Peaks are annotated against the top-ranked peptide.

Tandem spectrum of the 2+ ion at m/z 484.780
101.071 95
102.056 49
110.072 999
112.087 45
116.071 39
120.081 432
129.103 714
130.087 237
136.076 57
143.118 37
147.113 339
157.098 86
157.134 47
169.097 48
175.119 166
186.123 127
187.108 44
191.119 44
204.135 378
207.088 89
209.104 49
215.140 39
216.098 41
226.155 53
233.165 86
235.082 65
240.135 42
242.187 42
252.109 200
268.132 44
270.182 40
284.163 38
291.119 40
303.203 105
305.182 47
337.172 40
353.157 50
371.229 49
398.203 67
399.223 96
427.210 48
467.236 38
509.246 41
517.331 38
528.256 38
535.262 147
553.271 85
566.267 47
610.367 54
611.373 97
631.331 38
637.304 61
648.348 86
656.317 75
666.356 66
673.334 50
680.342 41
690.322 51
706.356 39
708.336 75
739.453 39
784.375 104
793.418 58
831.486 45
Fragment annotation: 110.072 immonium H | 129.103 y1-H2O | 130.087 y1-NH3 | 147.113 y1 | 157.098 internal-VG | 186.123 y2-H2O | 187.108 y2-NH3 | 204.135 y2 | 215.140 internal-TL | 216.098 internal-NT | 235.082 b2-NH3 | 252.109 b2 | 268.132 b5-H2O^2 | 270.182 internal-LVG | 303.203 y3 | 353.157 b3 | 371.229 internal-TLVG | 517.331 y5 | 535.262 b5-H2O | 553.271 b5 | 648.348 b6-H2O | 666.356 b6 | 831.486 y8
What it could be:
#1 HNTVTLVGK 0.99
Calculated monoisotopic mass: 967.5451 Da
Backbone bonds with an ion: 8 of 8
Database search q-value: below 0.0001
Protein: Molybdopterin binding domain-containing protein (NCU08824, Q7S8Z1)
Residues: 250-258
Species: Neurospora crassa
Measured neutral mass: 967.545 Da

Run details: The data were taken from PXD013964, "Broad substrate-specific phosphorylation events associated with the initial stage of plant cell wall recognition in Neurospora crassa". organism=Neurospora crassa. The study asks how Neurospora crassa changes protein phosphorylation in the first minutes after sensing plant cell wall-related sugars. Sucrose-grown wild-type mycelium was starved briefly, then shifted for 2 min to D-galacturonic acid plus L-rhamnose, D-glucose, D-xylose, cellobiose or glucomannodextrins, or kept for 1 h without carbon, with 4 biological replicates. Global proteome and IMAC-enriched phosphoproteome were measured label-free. Conditions of this sample: strain: FGSC 2489; genotype: wild type; medium: Vogel's salts, pre-grown on 2% sucrose; treatment: D-galacturonic acid + L-rhamnose; dose: 1 mM each; time: 2 minute. Digestion protease: trypsin. The data come from Q Exactive.